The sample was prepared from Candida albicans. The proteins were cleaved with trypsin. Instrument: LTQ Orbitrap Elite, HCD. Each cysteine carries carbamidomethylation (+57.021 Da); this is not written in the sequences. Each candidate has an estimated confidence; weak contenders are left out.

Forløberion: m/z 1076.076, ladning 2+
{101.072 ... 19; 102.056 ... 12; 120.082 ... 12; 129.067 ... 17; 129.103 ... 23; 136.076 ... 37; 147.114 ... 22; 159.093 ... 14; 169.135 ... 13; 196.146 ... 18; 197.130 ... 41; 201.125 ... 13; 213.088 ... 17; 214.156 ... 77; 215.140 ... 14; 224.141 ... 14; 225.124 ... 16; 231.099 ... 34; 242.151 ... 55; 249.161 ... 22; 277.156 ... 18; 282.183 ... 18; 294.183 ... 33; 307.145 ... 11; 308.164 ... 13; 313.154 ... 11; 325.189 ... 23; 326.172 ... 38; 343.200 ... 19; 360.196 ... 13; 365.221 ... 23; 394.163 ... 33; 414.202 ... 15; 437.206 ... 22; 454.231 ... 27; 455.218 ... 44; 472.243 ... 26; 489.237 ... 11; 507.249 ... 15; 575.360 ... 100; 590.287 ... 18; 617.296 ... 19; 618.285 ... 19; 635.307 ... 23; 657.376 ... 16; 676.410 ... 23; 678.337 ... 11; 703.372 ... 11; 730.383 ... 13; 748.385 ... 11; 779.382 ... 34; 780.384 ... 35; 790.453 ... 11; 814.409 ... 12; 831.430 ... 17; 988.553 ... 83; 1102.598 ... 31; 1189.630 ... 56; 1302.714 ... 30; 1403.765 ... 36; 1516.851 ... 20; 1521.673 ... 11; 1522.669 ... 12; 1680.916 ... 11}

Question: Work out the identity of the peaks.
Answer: 147.11 (y1), 294.18 (y2), 365.22 (y3), 575.36 (y5), 676.41 (y6), 790.45 (y7), 988.55 (y9), 1102.60 (y10), 1189.63 (y11), 1302.71 (y12), 1403.77 (y13), 1516.85 (y14), 242.15 (b2), 343.20 (b3), 472.24 (b4), 635.31 (b5), 129.10 (y1-18), 277.16 (y2-17), 224.14 (b2-18), 225.12 (b2-17), 325.19 (b3-18), 326.17 (b3-17), 454.23 (b4-18), 455.22 (b4-17), 617.30 (b5-18), 618.29 (b5-17), 730.38 (b6-18), 831.43 (b7-18), 101.07 (a1), 214.16 (a2), 197.13 (IT-18 internal), 201.13 (LS internal), 213.09 (TE-18 internal), 215.14 (IT internal), 231.10 (TE internal), 282.18 (PLA internal), 313.15 (NPT internal), 394.16 (TEY internal), 414.20 (PTNT internal), 507.25 (ITEY internal), 102.06 (Imm-E), 120.08 (Imm-F), 136.08 (Imm-Y)

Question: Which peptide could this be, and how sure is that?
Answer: QITEYLTLSNPTNTPLAFK, 99%